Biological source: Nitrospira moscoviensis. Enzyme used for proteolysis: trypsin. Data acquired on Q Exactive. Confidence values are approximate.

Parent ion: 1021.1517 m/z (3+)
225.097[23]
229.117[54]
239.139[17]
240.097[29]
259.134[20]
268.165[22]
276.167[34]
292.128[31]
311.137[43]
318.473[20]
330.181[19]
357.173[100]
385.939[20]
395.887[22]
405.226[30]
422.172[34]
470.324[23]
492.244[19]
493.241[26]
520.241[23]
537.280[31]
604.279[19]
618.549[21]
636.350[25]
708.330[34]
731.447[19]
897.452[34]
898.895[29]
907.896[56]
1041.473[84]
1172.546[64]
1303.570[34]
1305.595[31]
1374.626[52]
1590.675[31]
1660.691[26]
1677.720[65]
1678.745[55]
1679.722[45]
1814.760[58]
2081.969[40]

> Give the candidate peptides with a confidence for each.
VEQYFLSIPAVHSTDAMSGMNFVFNTR
Assignment confidence: high

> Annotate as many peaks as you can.
225.097: int(HS)
229.117: b2
259.134: y2-NH3
268.165: int(PAV)
276.167: y2
292.128: int(QY)
311.137: int(YF)
357.173: b3
492.244: a4
520.241: b4
537.280: y4
636.350: y5
897.452: y7
898.895: y16-H2O^2
907.896: y16^2
1041.473: y19^2
1172.546: y10
1303.570: y11
1374.626: y12
1590.675: y14
1660.691: y15-NH3
1677.720: y15
1814.760: y16
2081.969: y19

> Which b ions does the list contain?
b2, b3 and b4.

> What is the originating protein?
Multidrug efflux system protein (NITMOv2_0025, A0A0K2G6J6), residues 592 to 618.

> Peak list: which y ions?
y2, y4, y5, y7, y10, y11, y12, y14, y15, y16 and y19.

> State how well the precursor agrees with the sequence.
Theoretical m/z 1021.1564; mass error -4.6 ppm.